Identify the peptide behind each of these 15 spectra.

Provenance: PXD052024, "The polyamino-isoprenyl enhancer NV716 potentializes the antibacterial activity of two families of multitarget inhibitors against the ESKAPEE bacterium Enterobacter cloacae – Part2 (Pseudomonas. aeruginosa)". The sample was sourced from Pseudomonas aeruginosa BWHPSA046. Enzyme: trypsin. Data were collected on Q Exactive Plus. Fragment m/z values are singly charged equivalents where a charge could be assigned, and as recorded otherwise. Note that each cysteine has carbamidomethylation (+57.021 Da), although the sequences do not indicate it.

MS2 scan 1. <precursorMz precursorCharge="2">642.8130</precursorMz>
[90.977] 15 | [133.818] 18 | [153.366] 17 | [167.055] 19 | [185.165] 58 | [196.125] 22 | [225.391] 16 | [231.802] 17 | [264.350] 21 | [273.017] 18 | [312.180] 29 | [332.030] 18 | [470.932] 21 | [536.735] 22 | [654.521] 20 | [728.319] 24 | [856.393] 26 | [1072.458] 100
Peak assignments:
* 312.180 = y2 +HR
* 728.319 = y6
* 856.393 = y7 +Q
* 1072.458 = y9 +SE
* 536.735 = y9^2
* 185.165 = a2
Possible sequences: {"VLSEQESAEHR": 0.90}
Chemical formula: C52H85N17O21 | Error: +0.7 ppm

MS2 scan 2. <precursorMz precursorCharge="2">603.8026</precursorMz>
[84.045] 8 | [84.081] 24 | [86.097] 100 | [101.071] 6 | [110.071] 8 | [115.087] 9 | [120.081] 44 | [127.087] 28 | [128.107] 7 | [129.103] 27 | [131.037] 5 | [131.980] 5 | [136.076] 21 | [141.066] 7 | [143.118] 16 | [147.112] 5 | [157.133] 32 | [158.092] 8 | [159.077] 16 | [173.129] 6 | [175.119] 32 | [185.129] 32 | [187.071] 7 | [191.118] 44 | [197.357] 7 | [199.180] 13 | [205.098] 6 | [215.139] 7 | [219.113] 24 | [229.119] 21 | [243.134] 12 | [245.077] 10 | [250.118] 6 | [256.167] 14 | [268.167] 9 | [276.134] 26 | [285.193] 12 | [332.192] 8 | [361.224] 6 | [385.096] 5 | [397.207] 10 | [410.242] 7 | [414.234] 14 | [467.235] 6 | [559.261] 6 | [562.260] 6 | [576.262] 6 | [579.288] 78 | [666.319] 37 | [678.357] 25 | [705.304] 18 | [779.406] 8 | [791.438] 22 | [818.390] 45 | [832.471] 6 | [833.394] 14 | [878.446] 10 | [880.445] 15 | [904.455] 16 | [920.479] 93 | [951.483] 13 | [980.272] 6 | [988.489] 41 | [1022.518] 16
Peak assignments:
* 147.112 = y1 +K
* 332.192 = y3 +GQ
* 576.262 = y5 +ED
* 705.304 = y6 +E
* 818.390 = y7 +I
* 988.489 = y9 +GL
* 219.113 = b2 +AF
* 276.134 = b3 +G
* 129.103 = y1-H2O
* 191.118 = a2
* 84.045 = Imm-E-H2O
* 84.081 = Imm-K-NH3
* 86.097 = Imm-L/I
* 101.071 = Imm-Q
* 120.081 = Imm-F
Possible sequences: {"AFGLIEEDGQK": 0.99}
Chemical formula: C53H83N13O19 | Error: -1.8 ppm

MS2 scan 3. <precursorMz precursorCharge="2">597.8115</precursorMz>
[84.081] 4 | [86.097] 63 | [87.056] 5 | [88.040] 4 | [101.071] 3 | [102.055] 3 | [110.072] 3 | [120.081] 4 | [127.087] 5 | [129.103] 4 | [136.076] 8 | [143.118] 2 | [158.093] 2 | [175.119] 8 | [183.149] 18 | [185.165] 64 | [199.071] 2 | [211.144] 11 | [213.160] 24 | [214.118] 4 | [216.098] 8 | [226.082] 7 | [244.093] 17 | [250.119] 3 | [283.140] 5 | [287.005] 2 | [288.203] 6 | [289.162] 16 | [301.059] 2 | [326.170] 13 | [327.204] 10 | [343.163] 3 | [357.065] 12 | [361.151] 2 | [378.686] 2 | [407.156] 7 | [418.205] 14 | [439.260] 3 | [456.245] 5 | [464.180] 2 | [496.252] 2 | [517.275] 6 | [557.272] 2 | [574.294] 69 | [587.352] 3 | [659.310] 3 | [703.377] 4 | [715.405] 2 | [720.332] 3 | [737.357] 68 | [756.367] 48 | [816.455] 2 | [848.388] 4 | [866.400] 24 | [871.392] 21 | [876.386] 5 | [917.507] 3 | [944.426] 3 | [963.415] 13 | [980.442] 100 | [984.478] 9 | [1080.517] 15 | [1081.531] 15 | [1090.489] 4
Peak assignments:
* 175.119 = y1 +R
* 496.252 = y4 +YTG
* 659.310 = y5 +Y
* 756.367 = y6 +P
* 378.686 = y6^2
* 871.392 = y7 +D
* 984.478 = y8 +I
* 1081.531 = y9 +P
* 211.144 = b2 +IP
* 158.093 = y1-NH3
* 183.149 = a2
* 326.170 = int(PID)
* 86.097 = Imm-L/I
* 88.040 = Imm-D
* 136.076 = Imm-Y
Possible sequences: {"IPIDPYYTGR": 0.99}
Chemical formula: C56H83N13O16 | Error: +0.3 ppm

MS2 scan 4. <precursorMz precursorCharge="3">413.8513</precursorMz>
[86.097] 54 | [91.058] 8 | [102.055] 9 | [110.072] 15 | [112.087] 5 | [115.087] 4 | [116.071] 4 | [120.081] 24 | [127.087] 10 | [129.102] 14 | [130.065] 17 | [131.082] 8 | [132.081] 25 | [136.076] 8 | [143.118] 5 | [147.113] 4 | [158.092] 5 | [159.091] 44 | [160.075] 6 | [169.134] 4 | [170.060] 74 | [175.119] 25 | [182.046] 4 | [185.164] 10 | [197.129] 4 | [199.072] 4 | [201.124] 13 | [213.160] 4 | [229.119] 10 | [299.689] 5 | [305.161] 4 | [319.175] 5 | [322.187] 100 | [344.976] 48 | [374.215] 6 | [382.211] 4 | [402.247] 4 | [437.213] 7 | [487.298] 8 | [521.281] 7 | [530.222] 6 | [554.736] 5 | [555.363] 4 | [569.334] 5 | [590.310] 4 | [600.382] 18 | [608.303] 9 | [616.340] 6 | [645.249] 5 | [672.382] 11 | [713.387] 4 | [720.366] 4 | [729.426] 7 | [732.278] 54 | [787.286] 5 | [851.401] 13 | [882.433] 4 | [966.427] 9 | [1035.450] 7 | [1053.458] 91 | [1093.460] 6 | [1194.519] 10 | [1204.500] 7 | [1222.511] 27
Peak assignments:
* 175.119 = y1 +R
* 322.187 = y2 +F
* 437.213 = y3 +D
* 851.401 = y6 +REE
* 966.427 = y7 +D
* 1053.458 = y8 +S
* 158.092 = y1-NH3
* 305.161 = y2-NH3
* 1035.450 = y8-H2O
* 530.222 = int(DREE)
* 102.055 = Imm-E
* 112.087 = Imm-R-NH3
* 120.081 = Imm-F
* 159.091 = Imm-W
Possible sequences: {"WSDREEDFR": 0.99}
Chemical formula: C53H74N16O19 | Error: +0.4 ppm

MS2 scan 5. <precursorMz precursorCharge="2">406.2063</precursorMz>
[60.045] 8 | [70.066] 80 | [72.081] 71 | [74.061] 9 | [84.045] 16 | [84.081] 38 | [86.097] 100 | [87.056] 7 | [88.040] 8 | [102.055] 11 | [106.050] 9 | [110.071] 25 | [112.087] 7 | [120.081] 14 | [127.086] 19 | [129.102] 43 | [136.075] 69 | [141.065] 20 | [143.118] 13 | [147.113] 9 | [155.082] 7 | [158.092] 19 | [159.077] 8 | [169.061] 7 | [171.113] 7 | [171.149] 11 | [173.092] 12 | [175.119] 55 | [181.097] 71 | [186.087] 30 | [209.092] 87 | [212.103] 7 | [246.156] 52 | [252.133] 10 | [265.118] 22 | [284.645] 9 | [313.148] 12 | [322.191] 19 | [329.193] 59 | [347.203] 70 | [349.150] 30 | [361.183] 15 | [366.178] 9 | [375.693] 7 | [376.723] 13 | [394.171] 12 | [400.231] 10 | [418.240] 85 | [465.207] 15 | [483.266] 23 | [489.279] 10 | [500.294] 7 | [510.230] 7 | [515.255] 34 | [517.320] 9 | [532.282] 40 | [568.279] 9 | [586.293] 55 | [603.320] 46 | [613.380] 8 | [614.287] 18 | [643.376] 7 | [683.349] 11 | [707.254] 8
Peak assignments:
* 175.119 = y1 +R
* 246.156 = y2 +A
* 347.203 = y3 +T
* 418.240 = y4 +A
* 532.282 = y5 +N
* 603.320 = y6 +A
* 209.092 = b2 +(-17.03)-QP
* 394.171 = b4 +AN
* 465.207 = b5 +A
* 158.092 = y1-NH3
* 329.193 = y3-H2O
* 400.231 = y4-H2O
* 515.255 = y5-NH3
* 586.293 = y6-NH3
* 683.349 = y7-NH3
* 84.045 = a1
* 181.097 = a2
* 252.133 = a3
* 366.178 = a4
* 155.082 = int(AT-H2O)
* 173.092 = int(AT)
* 186.087 = int(AN)
* 70.066 = Imm-P
* 74.061 = Imm-T
* 87.056 = Imm-N
* 112.087 = Imm-R-NH3
Possible sequences: {"(-17.03)-QPANATAR": 0.99}
Chemical formula: C33H54N12O12 | Error: -0.5 ppm

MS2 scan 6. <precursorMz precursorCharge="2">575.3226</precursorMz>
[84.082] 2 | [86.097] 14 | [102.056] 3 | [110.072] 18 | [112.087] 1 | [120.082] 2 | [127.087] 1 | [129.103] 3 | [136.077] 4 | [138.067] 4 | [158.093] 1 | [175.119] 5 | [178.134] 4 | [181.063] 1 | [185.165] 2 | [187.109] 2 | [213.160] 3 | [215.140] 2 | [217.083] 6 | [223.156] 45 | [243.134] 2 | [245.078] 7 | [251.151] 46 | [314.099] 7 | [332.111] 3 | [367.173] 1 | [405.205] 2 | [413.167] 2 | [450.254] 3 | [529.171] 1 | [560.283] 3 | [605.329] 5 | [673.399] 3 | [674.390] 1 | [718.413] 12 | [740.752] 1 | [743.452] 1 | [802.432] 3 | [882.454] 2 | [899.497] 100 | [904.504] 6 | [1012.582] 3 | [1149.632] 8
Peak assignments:
* 175.119 = y1 +R
* 673.399 = y6
* 899.497 = y8 +PE
* 450.254 = y8^2
* 1012.582 = y9 +L
* 251.151 = b2 +HL
* 158.093 = y1-NH3
* 223.156 = a2
* 1149.632 = parent
* 215.140 = int(EI-CO)
* 243.134 = int(EI)
* 86.097 = Imm-L/I
* 102.056 = Imm-E
* 110.072 = Imm-H
* 112.087 = Imm-R-NH3
Possible sequences: {"HLPEISQGLR": 0.99}
Chemical formula: C50H84N16O15 | Error: +0.4 ppm

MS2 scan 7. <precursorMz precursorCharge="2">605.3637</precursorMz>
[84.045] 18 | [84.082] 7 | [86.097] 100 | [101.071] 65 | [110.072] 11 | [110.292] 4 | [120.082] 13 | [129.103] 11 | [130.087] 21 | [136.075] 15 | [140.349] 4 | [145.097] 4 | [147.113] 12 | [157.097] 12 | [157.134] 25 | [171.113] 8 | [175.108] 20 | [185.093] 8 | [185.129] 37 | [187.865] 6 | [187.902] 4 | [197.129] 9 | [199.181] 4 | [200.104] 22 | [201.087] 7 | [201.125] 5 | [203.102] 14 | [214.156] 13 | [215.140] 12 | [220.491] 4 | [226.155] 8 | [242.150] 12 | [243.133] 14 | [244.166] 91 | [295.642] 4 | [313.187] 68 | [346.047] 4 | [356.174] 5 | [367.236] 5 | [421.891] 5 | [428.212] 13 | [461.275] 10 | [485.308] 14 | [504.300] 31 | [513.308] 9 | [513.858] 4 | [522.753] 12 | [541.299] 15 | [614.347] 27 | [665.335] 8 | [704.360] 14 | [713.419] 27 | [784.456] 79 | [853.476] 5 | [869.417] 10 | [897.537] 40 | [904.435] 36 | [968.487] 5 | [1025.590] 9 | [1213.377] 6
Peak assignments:
* 147.113 = y1 +K
* 244.166 = y2 +P
* 485.308 = y5 +AGI
* 614.347 = y6 +E
* 713.419 = y7 +V
* 784.456 = y8 +A
* 897.537 = y9 +L
* 1025.590 = y10 +Q
* 513.308 = y10^2
* 185.129 = b2 +IA
* 313.187 = b3 +Q
* 853.476 = b9
* 129.103 = y1-H2O
* 130.087 = y1-NH3
* 226.155 = y2-H2O
* 504.300 = y10-H2O^2
* 157.134 = a2
* 171.113 = int(AV)
* 200.104 = int(AQ)
* 201.087 = int(EA)
* 214.156 = int(QL-CO)
* 242.150 = int(QL)
* 84.045 = Imm-E-H2O
* 84.082 = Imm-K-NH3
* 86.097 = Imm-L/I
* 101.071 = Imm-Q
Possible sequences: {"IAQLAVEAGIPK": 0.99}
Chemical formula: C55H96N14O16 | Error: -0.0 ppm

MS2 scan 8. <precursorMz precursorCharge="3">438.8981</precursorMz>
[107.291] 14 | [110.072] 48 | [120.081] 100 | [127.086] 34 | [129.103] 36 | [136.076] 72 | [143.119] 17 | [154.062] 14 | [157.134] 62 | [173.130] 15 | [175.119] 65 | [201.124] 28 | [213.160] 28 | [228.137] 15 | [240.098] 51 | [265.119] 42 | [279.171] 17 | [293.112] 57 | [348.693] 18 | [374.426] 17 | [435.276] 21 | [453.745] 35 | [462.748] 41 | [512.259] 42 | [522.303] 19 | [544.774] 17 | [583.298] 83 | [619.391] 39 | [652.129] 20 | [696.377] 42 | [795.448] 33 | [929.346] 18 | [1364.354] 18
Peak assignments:
* 175.119 = y1 +R
* 512.259 = y4 +HAE
* 583.298 = y5 +A
* 696.377 = y6 +L
* 348.693 = y6^2
* 795.448 = y7 +V
* 462.748 = y8^2 +E
* 228.137 = b3 +GGI
* 453.745 = y8-H2O^2
* 213.160 = int(VL)
* 265.119 = int(YE-CO)
* 293.112 = int(YE)
* 110.072 = Imm-H
* 136.076 = Imm-Y
Possible sequences: {"GGIYEVLAHAER": 0.99}
Chemical formula: C58H91N17O18 | Error: -0.2 ppm

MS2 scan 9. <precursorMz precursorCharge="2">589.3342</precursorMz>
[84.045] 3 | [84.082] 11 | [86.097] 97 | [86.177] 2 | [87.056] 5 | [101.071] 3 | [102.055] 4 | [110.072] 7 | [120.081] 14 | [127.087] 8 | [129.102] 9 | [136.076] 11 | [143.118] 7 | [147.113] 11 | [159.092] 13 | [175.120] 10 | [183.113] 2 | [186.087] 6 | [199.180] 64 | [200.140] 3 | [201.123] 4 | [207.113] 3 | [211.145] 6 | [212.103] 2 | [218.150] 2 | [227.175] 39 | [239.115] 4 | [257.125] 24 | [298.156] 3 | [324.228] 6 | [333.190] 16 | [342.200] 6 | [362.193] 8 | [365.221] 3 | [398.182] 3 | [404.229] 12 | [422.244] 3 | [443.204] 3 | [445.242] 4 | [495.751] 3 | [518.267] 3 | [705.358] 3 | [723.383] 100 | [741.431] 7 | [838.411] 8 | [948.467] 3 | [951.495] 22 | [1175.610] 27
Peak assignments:
* 147.113 = y1 +K
* 218.150 = y2 +A
* 365.221 = y3 +F
* 422.244 = y4 +G
* 723.383 = y7 +PGF
* 362.193 = y7^2
* 838.411 = y8 +D
* 951.495 = y9 +L
* 227.175 = b2 +LL
* 129.102 = y1-H2O
* 200.140 = y2-H2O
* 201.123 = y2-NH3
* 404.229 = y4-H2O
* 199.180 = a2
* 342.200 = int(LLD)
* 84.082 = Imm-K-NH3
* 86.097 = Imm-L/I
* 120.081 = Imm-F
Possible sequences: {"LLLDPGFGFAK": 0.99}
Chemical formula: C58H88N12O14 | Error: -0.4 ppm

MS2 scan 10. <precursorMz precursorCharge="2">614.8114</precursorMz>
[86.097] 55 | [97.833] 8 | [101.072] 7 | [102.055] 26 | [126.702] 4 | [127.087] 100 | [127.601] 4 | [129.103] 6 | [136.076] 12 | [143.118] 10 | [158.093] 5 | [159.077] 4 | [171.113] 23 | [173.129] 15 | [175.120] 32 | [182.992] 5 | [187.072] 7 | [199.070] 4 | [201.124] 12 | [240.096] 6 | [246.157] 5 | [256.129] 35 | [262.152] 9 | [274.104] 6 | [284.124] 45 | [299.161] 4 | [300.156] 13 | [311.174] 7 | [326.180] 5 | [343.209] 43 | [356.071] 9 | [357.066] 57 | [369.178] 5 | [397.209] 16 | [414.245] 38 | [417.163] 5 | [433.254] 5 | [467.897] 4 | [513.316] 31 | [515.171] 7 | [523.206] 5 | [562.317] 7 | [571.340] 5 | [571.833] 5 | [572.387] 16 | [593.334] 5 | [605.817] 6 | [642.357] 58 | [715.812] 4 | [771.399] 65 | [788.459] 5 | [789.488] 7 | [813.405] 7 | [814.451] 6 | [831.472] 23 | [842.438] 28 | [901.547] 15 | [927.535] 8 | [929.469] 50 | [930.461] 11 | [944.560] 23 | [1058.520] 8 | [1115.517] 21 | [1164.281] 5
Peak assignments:
* 175.120 = y1 +R
* 246.157 = y2 +A
* 343.209 = y3 +P
* 414.245 = y4 +A
* 513.316 = y5 +V
* 642.357 = y6 +E
* 771.399 = y7 +E
* 842.438 = y8 +A
* 929.469 = y9 +S
* 1058.520 = y10 +E
* 171.113 = b2 +LG
* 300.156 = b3 +E
* 158.093 = y1-NH3
* 326.180 = y3-NH3
* 369.178 = b4-H2O
* 143.118 = a2
* 159.077 = int(SA)
* 187.072 = int(GE)
* 274.104 = int(GES)
* 397.209 = int(EVAP)
* 417.163 = int(ESAE)
* 86.097 = Imm-L/I
* 102.055 = Imm-E
Possible sequences: {"LGESAEEVAPAR": 0.99}
Chemical formula: C51H85N15O20 | Error: -1.0 ppm

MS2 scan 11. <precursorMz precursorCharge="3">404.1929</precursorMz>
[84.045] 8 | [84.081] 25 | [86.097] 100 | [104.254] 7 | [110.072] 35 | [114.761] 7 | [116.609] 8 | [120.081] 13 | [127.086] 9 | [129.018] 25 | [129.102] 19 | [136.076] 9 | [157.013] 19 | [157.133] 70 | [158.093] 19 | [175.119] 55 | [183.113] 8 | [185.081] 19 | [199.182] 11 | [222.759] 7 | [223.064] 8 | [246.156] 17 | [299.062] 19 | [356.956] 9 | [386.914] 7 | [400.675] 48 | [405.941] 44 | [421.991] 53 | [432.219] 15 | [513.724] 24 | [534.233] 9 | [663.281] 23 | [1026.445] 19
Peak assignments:
* 175.119 = y1 +R
* 246.156 = y2 +A
* 432.219 = y4 +GE
* 663.281 = y6 +CA
* 400.675 = y7^2 +H
* 1026.445 = y9 +PE
* 513.724 = y9^2
* 158.093 = y1-NH3
* 157.133 = a2
* 84.045 = Imm-E-H2O
* 86.097 = Imm-L/I
* 110.072 = Imm-H
Possible sequences: {"AIPEHCAGEAR": 0.99}
Chemical formula: C49H79N17O17S | Error: +0.7 ppm

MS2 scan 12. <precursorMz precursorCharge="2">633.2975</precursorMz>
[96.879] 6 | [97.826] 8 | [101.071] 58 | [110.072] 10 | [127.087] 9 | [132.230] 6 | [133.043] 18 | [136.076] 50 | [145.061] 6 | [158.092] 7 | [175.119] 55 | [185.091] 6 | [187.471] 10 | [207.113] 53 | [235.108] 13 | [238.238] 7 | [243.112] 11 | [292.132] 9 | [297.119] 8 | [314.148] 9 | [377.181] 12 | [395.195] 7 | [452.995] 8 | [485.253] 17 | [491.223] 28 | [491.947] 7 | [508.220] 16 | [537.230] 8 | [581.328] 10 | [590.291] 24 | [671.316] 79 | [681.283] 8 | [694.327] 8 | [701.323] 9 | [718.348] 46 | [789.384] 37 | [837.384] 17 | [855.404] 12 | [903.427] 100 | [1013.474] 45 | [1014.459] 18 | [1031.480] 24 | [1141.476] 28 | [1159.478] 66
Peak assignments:
* 175.119 = y1 +R
* 377.181 = y3 +SD
* 491.223 = y4 +N
* 590.291 = y5 +V
* 718.348 = y6 +Q
* 789.384 = y7 +A
* 395.195 = y7^2
* 903.427 = y8 +N
* 1031.480 = y9 +Q
* 235.108 = b2 +AY
* 158.092 = y1-NH3
* 701.323 = y6-NH3
* 1013.474 = y9-H2O
* 1014.459 = y9-NH3
* 207.113 = a2
* 292.132 = int(YQ)
* 314.148 = int(QNA)
* 101.071 = Imm-Q
* 136.076 = Imm-Y
Possible sequences: {"AYQNAQVNSDR": 0.99}
Chemical formula: C51H80N18O20 | Error: +0.6 ppm

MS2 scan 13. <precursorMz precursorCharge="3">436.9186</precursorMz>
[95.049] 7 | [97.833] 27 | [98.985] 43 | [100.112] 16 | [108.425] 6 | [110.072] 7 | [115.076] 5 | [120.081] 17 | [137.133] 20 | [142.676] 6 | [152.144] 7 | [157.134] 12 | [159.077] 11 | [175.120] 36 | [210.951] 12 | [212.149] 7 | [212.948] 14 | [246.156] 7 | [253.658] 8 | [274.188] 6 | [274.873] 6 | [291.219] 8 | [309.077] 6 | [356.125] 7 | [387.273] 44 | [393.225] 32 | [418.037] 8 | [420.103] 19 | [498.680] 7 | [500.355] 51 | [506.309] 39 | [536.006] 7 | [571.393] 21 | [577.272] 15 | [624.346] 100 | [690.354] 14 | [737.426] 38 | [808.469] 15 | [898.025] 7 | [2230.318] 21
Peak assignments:
* 175.120 = y1 +R
* 246.156 = y2 +A
* 393.225 = y3 +F
* 506.309 = y4 +I
* 253.658 = y4^2
* 577.272 = b6
* 690.354 = b7 +L
* 110.072 = Imm-H
* 120.081 = Imm-F
Possible sequences: {"HPEVGGLIIFAR": 0.99}
Chemical formula: C61H97N17O15 | Error: -0.8 ppm

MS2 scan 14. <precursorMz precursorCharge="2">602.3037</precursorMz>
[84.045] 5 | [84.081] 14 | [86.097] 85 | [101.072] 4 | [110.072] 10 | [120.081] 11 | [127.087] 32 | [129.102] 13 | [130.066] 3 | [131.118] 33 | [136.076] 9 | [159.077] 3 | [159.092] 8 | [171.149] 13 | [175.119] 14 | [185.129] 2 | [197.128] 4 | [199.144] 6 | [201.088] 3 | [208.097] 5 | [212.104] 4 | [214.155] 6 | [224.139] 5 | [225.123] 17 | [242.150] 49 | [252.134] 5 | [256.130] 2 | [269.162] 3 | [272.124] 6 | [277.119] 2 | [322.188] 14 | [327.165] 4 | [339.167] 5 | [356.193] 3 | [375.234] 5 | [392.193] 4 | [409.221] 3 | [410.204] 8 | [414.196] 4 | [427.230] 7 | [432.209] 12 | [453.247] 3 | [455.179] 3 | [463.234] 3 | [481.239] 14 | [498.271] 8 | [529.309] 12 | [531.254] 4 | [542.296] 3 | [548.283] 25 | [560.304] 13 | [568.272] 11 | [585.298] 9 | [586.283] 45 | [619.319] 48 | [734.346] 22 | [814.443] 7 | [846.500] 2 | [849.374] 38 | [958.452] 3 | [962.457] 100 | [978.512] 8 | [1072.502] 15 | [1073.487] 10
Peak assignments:
* 175.119 = y1 +R
* 322.188 = y2 +F
* 548.283 = y4 +PE
* 619.319 = y5 +A
* 734.346 = y6 +D
* 849.374 = y7 +D
* 962.457 = y8 +L
* 242.150 = b2 +LQ
* 531.254 = y4-NH3
* 1072.502 = y9-H2O
* 1073.487 = y9-NH3
* 224.139 = b2-H2O
* 225.123 = b2-NH3
* 214.155 = a2
* 277.119 = int(EF)
* 84.045 = Imm-E-H2O
* 86.097 = Imm-L/I
* 101.072 = Imm-Q
* 120.081 = Imm-F
Possible sequences: {"LQLDDAPEFR": 0.99}
Chemical formula: C53H82N14O18 | Error: -0.3 ppm

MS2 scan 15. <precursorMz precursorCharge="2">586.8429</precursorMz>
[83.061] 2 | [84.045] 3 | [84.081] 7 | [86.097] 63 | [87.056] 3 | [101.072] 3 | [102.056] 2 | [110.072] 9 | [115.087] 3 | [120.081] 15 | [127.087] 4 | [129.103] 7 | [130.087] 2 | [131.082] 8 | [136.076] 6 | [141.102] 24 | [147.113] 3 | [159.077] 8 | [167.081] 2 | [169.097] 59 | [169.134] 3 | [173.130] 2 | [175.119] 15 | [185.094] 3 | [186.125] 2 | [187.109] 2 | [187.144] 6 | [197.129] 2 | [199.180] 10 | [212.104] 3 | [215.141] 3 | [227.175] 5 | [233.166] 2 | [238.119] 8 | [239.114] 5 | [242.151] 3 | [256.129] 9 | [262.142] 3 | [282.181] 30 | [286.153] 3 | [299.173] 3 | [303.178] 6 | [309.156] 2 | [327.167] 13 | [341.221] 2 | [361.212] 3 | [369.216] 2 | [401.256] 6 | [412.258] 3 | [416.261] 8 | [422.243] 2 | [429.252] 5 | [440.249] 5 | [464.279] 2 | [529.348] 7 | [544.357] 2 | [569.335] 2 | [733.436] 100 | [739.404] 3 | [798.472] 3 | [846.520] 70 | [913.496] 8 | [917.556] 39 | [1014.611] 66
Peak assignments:
* 175.119 = y1 +R
* 303.178 = y2 +Q
* 416.261 = y3 +L
* 529.348 = y4 +L
* 733.436 = y6 +FG
* 846.520 = y7 +L
* 917.556 = y8 +A
* 1014.611 = y9 +P
* 159.077 = b2 +AS
* 256.129 = b3 +P
* 327.167 = b4 +A
* 440.249 = b5 +L
* 286.153 = y2-NH3
* 238.119 = b3-H2O
* 309.156 = b4-H2O
* 422.243 = b5-H2O
* 131.082 = a2
* 299.173 = a4
* 412.258 = a5
* 141.102 = int(PA-CO)
* 167.081 = int(SP-H2O)
* 169.097 = int(PA)
* 185.094 = int(SP)
* 199.180 = int(LL-CO)
* 227.175 = int(LL)
* 242.151 = int(LQ)
* 282.181 = int(PAL)
* 369.216 = int(SPAL)
* 429.252 = int(PALF)
* 84.045 = Imm-Q-NH3
* 86.097 = Imm-L/I
* 101.072 = Imm-Q
* 120.081 = Imm-F
Possible sequences: {"ASPALFGLLQR": 0.99}
Chemical formula: C54H89N15O14 | Error: -0.1 ppm